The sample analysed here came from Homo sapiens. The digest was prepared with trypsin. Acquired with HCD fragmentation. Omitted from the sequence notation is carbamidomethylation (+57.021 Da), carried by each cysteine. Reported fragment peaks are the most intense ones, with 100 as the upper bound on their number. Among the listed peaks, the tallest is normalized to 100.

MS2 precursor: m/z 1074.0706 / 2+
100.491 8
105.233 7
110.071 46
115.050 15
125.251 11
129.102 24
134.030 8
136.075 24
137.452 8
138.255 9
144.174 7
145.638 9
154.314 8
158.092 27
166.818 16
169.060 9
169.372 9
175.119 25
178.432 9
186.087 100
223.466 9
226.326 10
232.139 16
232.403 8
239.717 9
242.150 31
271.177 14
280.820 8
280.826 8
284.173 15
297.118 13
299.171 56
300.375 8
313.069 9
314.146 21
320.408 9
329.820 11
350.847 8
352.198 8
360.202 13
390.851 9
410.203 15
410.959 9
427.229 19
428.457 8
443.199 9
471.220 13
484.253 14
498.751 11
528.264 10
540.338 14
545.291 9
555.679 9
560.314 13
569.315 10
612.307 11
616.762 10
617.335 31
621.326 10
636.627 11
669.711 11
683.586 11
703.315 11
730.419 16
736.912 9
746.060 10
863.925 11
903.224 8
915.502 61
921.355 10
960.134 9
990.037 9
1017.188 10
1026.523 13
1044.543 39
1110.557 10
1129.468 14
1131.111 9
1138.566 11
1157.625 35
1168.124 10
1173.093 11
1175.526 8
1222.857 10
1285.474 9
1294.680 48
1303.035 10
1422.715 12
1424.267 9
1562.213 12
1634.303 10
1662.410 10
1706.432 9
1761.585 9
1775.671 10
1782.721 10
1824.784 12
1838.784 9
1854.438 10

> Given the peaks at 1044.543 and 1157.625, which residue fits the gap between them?
Difference 113.082, in line with leucine or isoleucine (L/I) (residue mass 113.084).

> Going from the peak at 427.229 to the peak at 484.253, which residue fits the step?
The match is glycine (G): gap 57.024, residue mass 57.021.

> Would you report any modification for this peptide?
Yes (carbamylation on the N-terminus).

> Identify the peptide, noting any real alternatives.
* (+43.01)-AALQGQLQHLEGQLGSLQGR (99%)

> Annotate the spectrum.
186.087 b2; 915.502 y9; 299.171 b3; 1294.680 y12; 110.071 imm(H); 1044.543 y10; 1157.625 y11; 617.335 y6; 242.150 int LQ; 158.092 a2; 175.119 y1; 314.146 int QGQ; 427.229 b4; 730.419 y7; 232.139 y2; 115.050 b1; 410.203 b4-NH3; 484.253 b5; 271.177 a3; 1026.523 y10-H2O; 360.202 y3; 560.314 y5; 612.307 b6